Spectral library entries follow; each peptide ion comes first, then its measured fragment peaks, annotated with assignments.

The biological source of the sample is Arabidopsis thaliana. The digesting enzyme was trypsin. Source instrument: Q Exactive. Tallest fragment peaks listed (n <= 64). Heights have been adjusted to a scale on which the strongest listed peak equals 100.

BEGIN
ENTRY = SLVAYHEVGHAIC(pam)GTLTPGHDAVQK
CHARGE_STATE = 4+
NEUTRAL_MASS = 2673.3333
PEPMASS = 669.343
| m/z (Th) | RelativeIntensity [%] | label |
| --- | --- | --- |
| 403.15 | 12 |  |
| 426.23 | 36 | y8++ |
| 433.21 | 8 |  |
| 447.22 | 9 |  |
| 478.19 | 9 |  |
| 482.74 | 11 |  |
| 533.28 | 13 | y10++ |
| 547.28 | 24 | b10++ |
| 560.31 | 9 | y5 |
| 568.80 | 5 |  |
| 577.28 | 15 | internal PGHDAV |
| 582.79 | 26 | b11++ |
| 619.56 | 6 |  |
| 631.31 | 6 |  |
| 639.34 | 8 | b12++ |
| 645.37 | 23 |  |
| 646.80 | 8 |  |
| 651.34 | 6 |  |
| 655.81 | 6 |  |
| 659.86 | 79 |  |
| 679.36 | 16 | y6-H2O |
| 690.33 | 8 | y13-H2O++ |
| 696.34 | 17 |  |
| 697.37 | 8 | y6 |
| 699.35 | 14 | y13++ |
| 705.34 | 14 |  |
| 712.35 | 8 |  |
| 714.37 | 10 | y20+++ |
| 726.36 | 11 | b13++ |
| 754.38 | 23 | y7 |
| 755.88 | 6 | y14++ |
| 758.46 | 12 |  |
| 762.38 | 7 |  |
| 766.37 | 5 |  |
| 768.05 | 13 |  |
| 773.38 | 6 |  |
| 782.38 | 18 | b7-H2O |
| 791.90 | 19 |  |
| 794.37 | 10 |  |
| 796.39 | 37 | b15-H2O++ |
| 800.40 | 7 | b7 |
| 805.39 | 19 | b15++ |
| 825.41 | 10 | y23+++ |
| 833.41 | 15 |  |
| 845.50 | 28 |  |
| 846.49 | 12 |  |
| 851.44 | 100 | y8 |
| 865.42 | 11 |  |
| 881.42 | 5 |  |
| 902.44 | 7 |  |
| 907.45 | 6 |  |
| 916.53 | 19 |  |
| 917.52 | 8 |  |
| 952.49 | 23 | y9 |
| 956.48 | 13 | b9 |
| 964.46 | 6 |  |
| 1002.49 | 6 | y19++ |
| 1065.56 | 9 | y10 |
| 1078.56 | 20 |  |
| 1080.59 | 48 |  |
| 1093.54 | 7 | b10 |
| 1164.58 | 14 | b11 |
| 1223.64 | 14 | y12 |
| 1277.67 | 13 | b12 |
END
Assignment confidence: 90%

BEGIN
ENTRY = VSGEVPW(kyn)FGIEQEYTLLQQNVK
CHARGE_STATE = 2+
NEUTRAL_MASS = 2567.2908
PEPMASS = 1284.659
| m/z (Th) | RelativeIntensity [%] | label |
| --- | --- | --- |
| 345.18 | 3 | a4 |
| 373.18 | 8 | b4 |
| 435.21 | 3 |  |
| 444.24 | 2 |  |
| 472.24 | 3 | b5 |
| 488.28 | 2 | y4 |
| 492.23 | 2 | internal PW(kyn)FG |
| 577.31 | 1 |  |
| 599.32 | 1 | y5-NH3 |
| 605.31 | 3 | internal PW(kyn)FGI |
| 616.35 | 6 | y5 |
| 679.38 | 2 |  |
| 729.43 | 6 | y6 |
| 734.36 | 2 |  |
| 761.42 | 1 |  |
| 807.37 | 1 |  |
| 842.52 | 4 | y7 |
| 862.42 | 2 |  |
| 876.44 | 2 |  |
| 906.44 | 2 | b8 |
| 943.56 | 7 | y8 |
| 976.48 | 2 |  |
| 991.46 | 3 |  |
| 1040.03 | 4 | y17-H2O++ |
| 1049.04 | 22 | y17++ |
| 1098.58 | 1 | y18++ |
| 1106.63 | 8 | y9 |
| 1146.58 | 1 |  |
| 1154.52 | 2 |  |
| 1163.59 | 2 |  |
| 1217.65 | 2 | y10-H2O |
| 1235.67 | 10 | y10 |
| 1255.56 | 4 |  |
| 1275.71 | 25 |  |
| 1346.69 | 4 | y11-NH3 |
| 1350.63 | 2 |  |
| 1363.72 | 14 | y11 |
| 1368.65 | 3 |  |
| 1464.74 | 2 |  |
| 1474.76 | 6 | y12-H2O |
| 1481.73 | 5 |  |
| 1492.77 | 30 | y12 |
| 1605.84 | 7 | y13 |
| 1662.88 | 45 | y14 |
| 1809.95 | 23 | y15 |
| 2000.02 | 8 | y16 |
| 2079.03 | 9 | y17-H2O |
| 2097.07 | 100 | y17 |
END
Assignment confidence: 90%